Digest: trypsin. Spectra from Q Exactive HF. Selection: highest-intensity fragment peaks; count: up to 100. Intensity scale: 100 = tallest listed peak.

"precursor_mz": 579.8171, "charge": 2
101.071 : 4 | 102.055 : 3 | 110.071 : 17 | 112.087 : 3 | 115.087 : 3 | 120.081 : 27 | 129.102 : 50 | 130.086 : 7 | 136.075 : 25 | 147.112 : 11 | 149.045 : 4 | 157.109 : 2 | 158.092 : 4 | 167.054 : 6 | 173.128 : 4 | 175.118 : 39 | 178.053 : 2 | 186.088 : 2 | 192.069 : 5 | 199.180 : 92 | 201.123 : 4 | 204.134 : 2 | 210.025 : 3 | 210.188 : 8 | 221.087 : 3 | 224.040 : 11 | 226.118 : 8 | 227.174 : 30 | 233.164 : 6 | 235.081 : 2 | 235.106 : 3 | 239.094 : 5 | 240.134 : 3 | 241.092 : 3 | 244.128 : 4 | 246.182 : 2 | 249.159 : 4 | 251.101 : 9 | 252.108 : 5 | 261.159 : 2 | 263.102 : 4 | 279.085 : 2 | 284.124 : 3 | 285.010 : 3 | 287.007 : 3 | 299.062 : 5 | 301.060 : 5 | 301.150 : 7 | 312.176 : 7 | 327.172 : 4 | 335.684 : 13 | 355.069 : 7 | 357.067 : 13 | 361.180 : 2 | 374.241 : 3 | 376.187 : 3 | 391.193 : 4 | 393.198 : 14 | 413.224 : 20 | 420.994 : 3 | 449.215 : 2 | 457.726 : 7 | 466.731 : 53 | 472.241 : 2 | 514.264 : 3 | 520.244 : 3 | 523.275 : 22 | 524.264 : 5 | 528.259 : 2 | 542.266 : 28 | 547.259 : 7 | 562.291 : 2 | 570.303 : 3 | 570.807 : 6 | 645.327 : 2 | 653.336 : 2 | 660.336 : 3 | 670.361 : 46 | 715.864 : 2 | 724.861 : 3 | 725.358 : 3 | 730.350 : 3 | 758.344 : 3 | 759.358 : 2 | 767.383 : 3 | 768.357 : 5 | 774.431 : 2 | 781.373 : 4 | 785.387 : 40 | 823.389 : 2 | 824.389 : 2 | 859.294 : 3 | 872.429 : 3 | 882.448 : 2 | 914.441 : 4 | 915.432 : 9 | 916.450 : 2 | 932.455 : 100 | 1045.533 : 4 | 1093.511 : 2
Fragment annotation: y1 +R 175.118, y2 +H 312.176, y3 +T 413.224, y4 +E 542.266, y5 +K 670.361, y5++ 335.684, y6 +D 785.387, y6++ 393.198, y7 +F 932.455, y7++ 466.731, y8 +I 1045.533, y8++ 523.275, b2 +LI 227.174, b3 +F 374.241, y1-H2O 157.109, y1-NH3 158.092, y5-NH3 653.336, y5-NH3++ 327.172, y6-H2O 767.383, y6-NH3 768.357, y7-H2O 914.441, y7-NH3 915.432, y7-H2O++ 457.726, y8-H2O++ 514.264, a2 199.180, p-H2O++ 570.807, int IF-CO 233.164, int FD-CO 235.106, int DK 244.128, int IF 261.159, int FD 263.102, int IFD 376.187, imm(E) 102.055, imm(H) 110.071, imm(R-NH3) 112.087, imm(F) 120.081
Rank 1: LIFDKETHR (almost certain, 99%)
Mass error: +0.3 ppm | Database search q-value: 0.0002 | Order not fixed by the main ion series: none